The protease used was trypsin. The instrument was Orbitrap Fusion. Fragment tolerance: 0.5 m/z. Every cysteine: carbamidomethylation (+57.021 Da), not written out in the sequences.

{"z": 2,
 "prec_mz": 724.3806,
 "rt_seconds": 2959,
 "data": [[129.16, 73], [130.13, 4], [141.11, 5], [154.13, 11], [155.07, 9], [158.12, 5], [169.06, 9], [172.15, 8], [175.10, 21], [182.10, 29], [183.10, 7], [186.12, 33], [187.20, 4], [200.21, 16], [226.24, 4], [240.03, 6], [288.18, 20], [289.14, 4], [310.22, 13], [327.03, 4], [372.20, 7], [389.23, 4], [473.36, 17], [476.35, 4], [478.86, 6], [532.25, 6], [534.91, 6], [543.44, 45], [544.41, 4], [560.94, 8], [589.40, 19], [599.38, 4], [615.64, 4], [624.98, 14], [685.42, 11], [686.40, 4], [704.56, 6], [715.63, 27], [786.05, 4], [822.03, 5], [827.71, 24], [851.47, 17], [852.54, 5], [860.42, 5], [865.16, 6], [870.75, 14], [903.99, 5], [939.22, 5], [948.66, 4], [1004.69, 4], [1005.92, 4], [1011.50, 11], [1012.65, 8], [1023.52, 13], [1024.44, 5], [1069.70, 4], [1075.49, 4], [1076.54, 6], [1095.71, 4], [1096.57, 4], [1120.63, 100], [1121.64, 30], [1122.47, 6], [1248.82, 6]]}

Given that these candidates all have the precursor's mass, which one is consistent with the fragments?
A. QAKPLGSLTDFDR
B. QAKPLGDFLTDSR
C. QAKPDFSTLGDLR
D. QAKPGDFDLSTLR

D. In terms of matched b and y ions, the counts are 8 for A, 7 for B, 8 for C and 14 for D.

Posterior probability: 99%
Marked peaks:
| m/z | ion |
|---|---|
| 158.12 | y(1)-17 |
| 172.15 | a(2) |
| 175.10 | y(1) |
| 182.10 | b(2)-18 |
| 200.21 | b(2) |
| 288.18 | y(2) |
| 310.22 | b(3)-18 |
| 372.20 | y(3)-17 |
| 389.23 | y(3) |
| 476.35 | y(4) |
| 560.94 | y(10)^2 |
| 589.40 | y(5) |
| 624.98 | y(11)^2 |
| 715.63 | precursor-18^2 |
| 851.47 | y(7) |
| 852.54 | y(7) isotope |
| 1023.52 | y(9) |
| 1024.44 | y(9) isotope |
| 1120.63 | y(10) |
| 1121.64 | y(10) isotope |
| 1248.82 | y(11) |